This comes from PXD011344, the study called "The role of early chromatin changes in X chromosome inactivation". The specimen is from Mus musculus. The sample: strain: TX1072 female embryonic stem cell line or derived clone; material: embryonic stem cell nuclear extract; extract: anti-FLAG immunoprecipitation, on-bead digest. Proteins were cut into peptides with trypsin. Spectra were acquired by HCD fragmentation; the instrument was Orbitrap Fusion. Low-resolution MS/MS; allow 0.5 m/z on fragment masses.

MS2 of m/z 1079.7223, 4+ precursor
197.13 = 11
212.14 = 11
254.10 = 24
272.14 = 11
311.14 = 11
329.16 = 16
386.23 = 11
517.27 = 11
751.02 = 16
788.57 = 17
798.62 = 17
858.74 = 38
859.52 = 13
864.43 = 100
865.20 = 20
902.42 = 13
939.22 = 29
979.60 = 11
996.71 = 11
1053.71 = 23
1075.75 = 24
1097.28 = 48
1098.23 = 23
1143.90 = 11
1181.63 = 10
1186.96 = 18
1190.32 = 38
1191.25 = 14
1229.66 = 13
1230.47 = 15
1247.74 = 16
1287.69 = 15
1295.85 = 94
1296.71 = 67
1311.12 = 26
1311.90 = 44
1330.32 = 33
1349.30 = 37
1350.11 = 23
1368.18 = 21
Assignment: [+42.0106]-ATGGGPFEEVMHDQDLPNWSNDSVDDRLNNMEWGGQQK
Confidence in the match: 90%
Mods: acetylation on the N-terminus; Formula: C182H267N53O66S2; Precursor error: -0.1 ppm; Cleavages seen: 14 of 37; Protein match: Pericentriolar material 1 protein (Pcm1, Q9R0L6); Protein's organism: Mus musculus; Measured neutral mass: 4314.860 Da; Stretches of unproven order: A1-T2, P6-F7, V10-L16, P17-N18, S20-N21, S23-D25, D26-W33, G34-K38
Peak annotations:
y22++ 1295.85
y19++ 1097.28
y20++ 1190.32
y35+++ 1349.30
y34+++ 1330.32
y16++ 939.22
y33+++ 1311.12
b3-H2O 254.10
y18++ or b19-H2O++ 1053.71
y36+++ 1368.18
y30+++ 1186.96
y13++ 788.57
b4 329.16
y31+++ 1229.66
b4-H2O 311.14
y17++ 996.71
b2-H2O 197.13
b5 or y3-NH3 386.23
y29+++ 1143.90
b3 272.14
y5 517.27